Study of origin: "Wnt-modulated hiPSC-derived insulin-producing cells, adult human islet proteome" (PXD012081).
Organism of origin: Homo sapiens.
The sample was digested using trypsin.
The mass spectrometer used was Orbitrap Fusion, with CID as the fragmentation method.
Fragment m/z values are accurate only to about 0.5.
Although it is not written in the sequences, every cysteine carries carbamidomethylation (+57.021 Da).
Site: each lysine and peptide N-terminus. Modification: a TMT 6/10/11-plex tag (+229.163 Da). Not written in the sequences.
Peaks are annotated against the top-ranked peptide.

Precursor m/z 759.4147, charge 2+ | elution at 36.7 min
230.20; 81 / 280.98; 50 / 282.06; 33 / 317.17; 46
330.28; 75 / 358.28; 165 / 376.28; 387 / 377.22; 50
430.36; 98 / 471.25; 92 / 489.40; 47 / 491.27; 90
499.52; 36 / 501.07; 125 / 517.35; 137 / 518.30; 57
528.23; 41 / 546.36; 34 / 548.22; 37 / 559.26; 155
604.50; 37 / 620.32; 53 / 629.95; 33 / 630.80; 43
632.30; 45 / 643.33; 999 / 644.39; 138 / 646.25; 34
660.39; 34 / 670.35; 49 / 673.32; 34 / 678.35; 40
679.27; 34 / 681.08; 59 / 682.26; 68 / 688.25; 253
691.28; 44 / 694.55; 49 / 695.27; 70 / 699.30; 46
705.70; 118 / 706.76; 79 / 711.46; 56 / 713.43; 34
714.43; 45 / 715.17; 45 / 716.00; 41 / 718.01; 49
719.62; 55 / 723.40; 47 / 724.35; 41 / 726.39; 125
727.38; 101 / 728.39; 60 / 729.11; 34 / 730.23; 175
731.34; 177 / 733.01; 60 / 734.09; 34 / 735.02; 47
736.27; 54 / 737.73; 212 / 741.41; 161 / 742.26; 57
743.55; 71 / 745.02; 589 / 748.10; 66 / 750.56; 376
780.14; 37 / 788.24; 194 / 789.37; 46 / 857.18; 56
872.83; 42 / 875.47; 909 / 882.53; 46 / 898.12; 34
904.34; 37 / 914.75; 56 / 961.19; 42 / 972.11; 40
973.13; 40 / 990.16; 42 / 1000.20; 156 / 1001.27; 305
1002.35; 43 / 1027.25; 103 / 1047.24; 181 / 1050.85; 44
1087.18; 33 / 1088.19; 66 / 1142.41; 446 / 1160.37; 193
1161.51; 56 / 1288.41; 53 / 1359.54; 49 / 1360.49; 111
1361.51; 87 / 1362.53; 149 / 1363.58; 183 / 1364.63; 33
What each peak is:
* 376.28 = y1
* 491.27 = y2
* 620.32 = y3
* 691.28 = y4
* 788.24 = y5
* 875.47 = y6
* 1047.24 = y8
* 1160.37 = y9
* 471.25 = b2
* 528.23 = b3
* 643.33 = b4
* 730.23 = b5
* 1027.25 = b8
* 1142.41 = b9
* 673.32 = y4-18
* 358.28 = b1 or y1-18
* 750.56 = precursor-18^2
* 377.22 = y1 M+1
* 644.39 = b4 M+1
* 789.37 = y5 M+1
* 1161.51 = y9 M+1
Hits:
1. QLGDSPAEDK (near certain, 99%)
Calculated mass: 1516.8139 Da | Precursor error: +0.6 ppm | Explained intensity: 44% | Bonds covered: 9 of 9 | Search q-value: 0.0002 | Protein match: Zinc finger protein 703 (ZNF703, Q9H7S9) | Position in protein: 142-151 | Species: Homo sapiens | Precursor neutral mass: 1516.815 Da | Order taken from the database: none